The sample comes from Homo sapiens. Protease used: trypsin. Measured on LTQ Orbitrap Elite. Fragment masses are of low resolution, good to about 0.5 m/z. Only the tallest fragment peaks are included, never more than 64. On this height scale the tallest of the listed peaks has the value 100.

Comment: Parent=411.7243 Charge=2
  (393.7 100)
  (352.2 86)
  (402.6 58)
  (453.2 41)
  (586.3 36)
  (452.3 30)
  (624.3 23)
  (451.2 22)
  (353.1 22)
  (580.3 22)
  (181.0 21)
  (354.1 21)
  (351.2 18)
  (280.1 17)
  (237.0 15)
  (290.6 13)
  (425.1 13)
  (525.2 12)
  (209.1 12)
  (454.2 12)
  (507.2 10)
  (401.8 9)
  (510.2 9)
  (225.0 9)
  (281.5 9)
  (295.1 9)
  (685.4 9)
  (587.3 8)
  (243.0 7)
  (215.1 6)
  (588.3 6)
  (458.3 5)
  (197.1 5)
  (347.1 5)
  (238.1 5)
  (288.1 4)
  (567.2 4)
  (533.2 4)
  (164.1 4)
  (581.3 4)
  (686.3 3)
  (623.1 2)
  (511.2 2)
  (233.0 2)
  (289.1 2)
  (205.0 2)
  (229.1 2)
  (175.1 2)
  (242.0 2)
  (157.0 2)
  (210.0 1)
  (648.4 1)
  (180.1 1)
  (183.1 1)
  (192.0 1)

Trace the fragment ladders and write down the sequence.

The neutral mass of the precursor (m/z 411.7243, 2+) is 821.434 Da.

y series, C-terminal residue first, counted from water plus a proton (19.018):
y? 181.0: +162.0 = an unassigned stretch
y? 295.1: +114.1 = perhaps N, or G + G
y? 352.2: +57.1 = G
y? 451.2: +99.0 = V
y? 580.3: +129.1 = E
Mass difference, last y ion to MH+: 242.1 = a gap (could be E + L/I, or K/Q + N, in either order)

So far the sequence reads <gap 242.1>EVG<gap 114.1><gap 162.0>, with masses in place of the unread parts.

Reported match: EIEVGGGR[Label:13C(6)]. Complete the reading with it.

242.1 = EI (calculated 242.127)
114.1 = GG (calculated 114.043)
162.0 = R[Label:13C(6)] (calculated 162.121)
Whole peptide: calculated 821.434 Da, measured 821.434.

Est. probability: 99%
Peak assignments: 164.1: y1-NH3, 181.0: y1, 215.1: a2, 225.0: b2-H2O, 243.0: b2, 290.6: y6²⁺, 295.1: y3, 347.1: y7²⁺, 352.2: y4, 353.1: y4 isotope, 402.6: parent-H2O²⁺, 451.2: y5, 453.2: b4-H2O, 454.2: b4-H2O isotope, 510.2: b5-H2O, 511.2: b5-H2O isotope, 567.2: b6-H2O, 580.3: y6, 581.3: y6 isotope, 624.3: b7-H2O